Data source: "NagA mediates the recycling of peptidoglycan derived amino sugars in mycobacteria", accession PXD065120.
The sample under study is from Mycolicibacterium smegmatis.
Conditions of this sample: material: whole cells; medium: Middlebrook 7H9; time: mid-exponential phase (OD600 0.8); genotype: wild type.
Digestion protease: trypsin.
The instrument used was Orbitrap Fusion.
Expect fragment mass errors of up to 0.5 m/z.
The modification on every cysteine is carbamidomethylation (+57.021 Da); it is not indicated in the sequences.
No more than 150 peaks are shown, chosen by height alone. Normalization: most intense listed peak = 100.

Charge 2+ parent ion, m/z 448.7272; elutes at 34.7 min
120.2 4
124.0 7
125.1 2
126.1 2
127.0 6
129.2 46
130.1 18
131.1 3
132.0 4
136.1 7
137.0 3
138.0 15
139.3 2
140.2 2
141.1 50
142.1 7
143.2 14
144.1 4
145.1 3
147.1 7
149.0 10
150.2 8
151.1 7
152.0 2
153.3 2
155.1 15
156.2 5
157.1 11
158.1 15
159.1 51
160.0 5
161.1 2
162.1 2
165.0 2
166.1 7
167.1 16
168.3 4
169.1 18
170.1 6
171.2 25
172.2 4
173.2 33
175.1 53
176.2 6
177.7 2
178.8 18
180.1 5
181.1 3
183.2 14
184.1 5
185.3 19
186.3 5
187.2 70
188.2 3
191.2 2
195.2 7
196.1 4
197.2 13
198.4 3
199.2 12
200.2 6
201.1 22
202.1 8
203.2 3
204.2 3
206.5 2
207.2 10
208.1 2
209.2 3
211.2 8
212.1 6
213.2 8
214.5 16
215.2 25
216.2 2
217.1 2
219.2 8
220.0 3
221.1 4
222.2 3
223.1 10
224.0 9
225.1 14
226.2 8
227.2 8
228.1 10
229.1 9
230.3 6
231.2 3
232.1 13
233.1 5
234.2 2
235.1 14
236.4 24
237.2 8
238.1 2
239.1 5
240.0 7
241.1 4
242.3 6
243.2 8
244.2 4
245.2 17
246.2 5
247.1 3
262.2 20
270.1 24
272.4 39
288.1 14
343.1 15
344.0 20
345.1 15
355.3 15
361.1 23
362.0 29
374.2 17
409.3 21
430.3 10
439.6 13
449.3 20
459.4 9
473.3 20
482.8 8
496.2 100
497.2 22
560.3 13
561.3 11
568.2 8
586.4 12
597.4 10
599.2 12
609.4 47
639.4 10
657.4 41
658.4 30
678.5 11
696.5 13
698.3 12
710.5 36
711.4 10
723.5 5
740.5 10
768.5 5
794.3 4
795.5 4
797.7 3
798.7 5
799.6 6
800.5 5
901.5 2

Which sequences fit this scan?
GETLSFSR
Probability correct: 99%

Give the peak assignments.
y4 (496.2) | b2 (187.2) | y1 (175.1) | a2 (159.1) | y5 (609.4) | y6 (710.5) | b3-H2O (270.1) | y4 isotope (497.2) | y3 (409.3) | y2 (262.2) | b2-H2O (169.1) | y2-NH3 (245.2) | y1-NH3 (158.1) | b3 (288.1) | y1-H2O (157.1) | y6 isotope (711.4) | F immonium (120.2)

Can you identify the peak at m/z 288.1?
That's b3 at m/z 288.1, in other words the first 3 residues (GET), charge 1+.

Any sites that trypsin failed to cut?
Missed sites: 0.